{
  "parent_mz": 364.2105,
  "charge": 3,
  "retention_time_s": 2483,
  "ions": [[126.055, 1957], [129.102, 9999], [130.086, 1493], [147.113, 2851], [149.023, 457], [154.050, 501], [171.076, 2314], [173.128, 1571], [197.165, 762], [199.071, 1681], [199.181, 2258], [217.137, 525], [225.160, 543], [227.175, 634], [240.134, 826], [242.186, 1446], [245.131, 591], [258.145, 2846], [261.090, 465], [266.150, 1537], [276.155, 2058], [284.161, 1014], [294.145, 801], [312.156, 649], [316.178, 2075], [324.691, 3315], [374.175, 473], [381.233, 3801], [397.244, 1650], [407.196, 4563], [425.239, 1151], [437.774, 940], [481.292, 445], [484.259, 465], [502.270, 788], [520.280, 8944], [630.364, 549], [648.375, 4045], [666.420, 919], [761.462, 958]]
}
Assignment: ESIIKLMEK - 99%
Mods: none
Chemical formula: C48H87N11O15S
Calculated mass: 1089.6104 Da
Error: -0.7 ppm
Matched intensity: 81%
Bond coverage: 8 of 8
Fragment assignments: 129.102 [y1-H2O] | 130.086 [y1-NH3] | 147.113 [y1] | 199.071 [b2-H2O] | 199.181 [internal II-CO] | 217.137 [internal LM-CO] | 227.175 [internal II] | 242.186 [internal IK] | 245.131 [internal LM] | 258.145 [y2-H2O] | 261.090 [internal ME] | 276.155 [y2] | 312.156 [b3-H2O] | 316.178 [y5-NH3(2+)] | 324.691 [y5(2+)] | 374.175 [internal LME] | 381.233 [y6(2+)] | 407.196 [y3] | 425.239 [b4-H2O] | 437.774 [y7(2+)] | 481.292 [y8(2+)] | 502.270 [y4-H2O] | 520.280 [y4] | 630.364 [y5-H2O] | 648.375 [y5] | 666.420 [b6-H2O] | 761.462 [y6]

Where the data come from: Derived from Homo sapiens. Proteins were subjected to digestion with trypsin. Fragmentation used: HCD.